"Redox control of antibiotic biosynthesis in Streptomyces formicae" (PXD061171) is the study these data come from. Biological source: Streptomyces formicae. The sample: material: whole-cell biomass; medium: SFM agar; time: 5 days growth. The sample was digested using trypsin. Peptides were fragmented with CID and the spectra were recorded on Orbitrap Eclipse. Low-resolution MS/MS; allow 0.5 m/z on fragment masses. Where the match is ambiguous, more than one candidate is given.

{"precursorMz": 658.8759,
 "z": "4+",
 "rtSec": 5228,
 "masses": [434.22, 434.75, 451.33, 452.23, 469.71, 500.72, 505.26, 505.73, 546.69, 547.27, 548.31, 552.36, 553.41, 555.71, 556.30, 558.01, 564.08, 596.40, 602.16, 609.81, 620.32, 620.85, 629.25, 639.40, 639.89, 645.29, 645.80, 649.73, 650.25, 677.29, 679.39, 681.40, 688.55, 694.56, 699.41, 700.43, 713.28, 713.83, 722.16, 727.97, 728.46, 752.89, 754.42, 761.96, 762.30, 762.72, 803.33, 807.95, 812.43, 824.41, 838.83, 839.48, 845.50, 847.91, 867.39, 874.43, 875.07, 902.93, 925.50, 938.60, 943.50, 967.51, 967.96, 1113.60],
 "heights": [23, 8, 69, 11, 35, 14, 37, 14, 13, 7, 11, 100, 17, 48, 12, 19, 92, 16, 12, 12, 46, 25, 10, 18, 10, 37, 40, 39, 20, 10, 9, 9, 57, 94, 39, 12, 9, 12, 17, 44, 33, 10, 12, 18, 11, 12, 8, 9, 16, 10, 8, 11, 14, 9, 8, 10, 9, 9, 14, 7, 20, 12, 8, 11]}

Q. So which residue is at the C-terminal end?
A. That is lysine (K).

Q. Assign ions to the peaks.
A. 552.36 is y2 | 451.33 is y1 | 688.55 is y6²⁺ | 555.71 is b9²⁺ | 620.32 is b10-H2O²⁺ | 699.41 is y3 | 505.26 is b8²⁺ | 943.50 is y5 | 553.41 is y2+i | 812.43 is y8²⁺ | 925.50 is y5-H2O | 845.50 is b11²⁺ | 754.42 is b5 | 700.43 is y3+i | 967.51 is b13²⁺ | 452.23 is y1+i | 629.25 is b10²⁺ | 679.39 is b4-H2O | 681.40 is y3-H2O | 847.91 is y9²⁺ | 902.93 is b12²⁺ | 867.39 is b6 | 803.33 is y8-H2O²⁺ | 938.60 is b7

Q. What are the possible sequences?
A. [TMTpro]-TYGAGLAATFK[TMTpro]DEFTK[TMTpro] - 99%

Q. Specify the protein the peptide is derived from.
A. Branched-chain amino acid ABC transporter, amino acid-binding protein (KY5_1964, A0A291Q5U5), residues 198 to 213.

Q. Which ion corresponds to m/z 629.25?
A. What appears at m/z 629.25 is b10²⁺, namely the first 10 residues (TYGAGLAATF), charge 2+.

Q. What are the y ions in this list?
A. y1, y2, y3, y5, y6, y8 and y9.